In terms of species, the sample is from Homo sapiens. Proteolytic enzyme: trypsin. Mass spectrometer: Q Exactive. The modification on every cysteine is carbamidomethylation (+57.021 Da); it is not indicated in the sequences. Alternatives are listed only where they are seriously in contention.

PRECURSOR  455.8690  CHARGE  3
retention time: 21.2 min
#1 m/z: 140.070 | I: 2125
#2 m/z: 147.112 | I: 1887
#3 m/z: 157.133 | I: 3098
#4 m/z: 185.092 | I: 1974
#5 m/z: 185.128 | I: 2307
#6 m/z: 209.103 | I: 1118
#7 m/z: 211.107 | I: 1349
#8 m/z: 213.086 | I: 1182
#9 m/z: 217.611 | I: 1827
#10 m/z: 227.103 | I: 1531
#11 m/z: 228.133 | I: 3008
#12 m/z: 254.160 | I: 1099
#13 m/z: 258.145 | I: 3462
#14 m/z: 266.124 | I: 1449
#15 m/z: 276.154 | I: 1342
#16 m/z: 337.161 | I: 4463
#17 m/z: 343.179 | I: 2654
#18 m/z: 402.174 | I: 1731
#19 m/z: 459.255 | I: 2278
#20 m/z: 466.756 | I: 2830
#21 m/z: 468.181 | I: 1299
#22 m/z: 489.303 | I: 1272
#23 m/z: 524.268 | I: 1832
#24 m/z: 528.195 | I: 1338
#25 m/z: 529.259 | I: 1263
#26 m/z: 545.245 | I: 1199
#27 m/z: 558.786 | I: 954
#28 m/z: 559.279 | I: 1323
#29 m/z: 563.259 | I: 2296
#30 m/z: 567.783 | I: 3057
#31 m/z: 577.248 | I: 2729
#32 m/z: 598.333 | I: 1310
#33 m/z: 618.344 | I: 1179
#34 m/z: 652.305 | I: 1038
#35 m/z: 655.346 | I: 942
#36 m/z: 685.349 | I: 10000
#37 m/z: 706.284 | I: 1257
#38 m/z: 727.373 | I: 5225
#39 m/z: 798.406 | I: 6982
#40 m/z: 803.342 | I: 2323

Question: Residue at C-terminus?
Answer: Lysine, symbol K.

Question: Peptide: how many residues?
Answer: Its length is 13 residues.

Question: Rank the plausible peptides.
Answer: AHGAPEPEGEDEK
Confidence in the match: 0.99

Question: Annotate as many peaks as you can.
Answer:
| m/z | ion |
|---|---|
| 147.112 | y1 |
| 276.154 | y2 |
| 577.248 | y5 |
| 706.284 | y6 |
| 803.342 | y7 |
| 402.174 | y7^2+ |
| 209.103 | b2 |
| 266.124 | b3 |
| 337.161 | b4 |
| 217.611 | b5^2+ |
| 563.259 | b6 |
| 258.145 | y2-18 |
| 545.245 | b6-18 |
| 528.195 | internal PEGED |

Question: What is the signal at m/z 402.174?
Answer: m/z 402.174 = y7^2+; the last 7 residues (PEGEDEK), charge 2+.

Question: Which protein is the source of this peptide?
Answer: NF-kappa-B inhibitor beta (NFKBIB, Q15653), residues 295 to 307.

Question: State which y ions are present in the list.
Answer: y1, y2, y5, y6 and y7.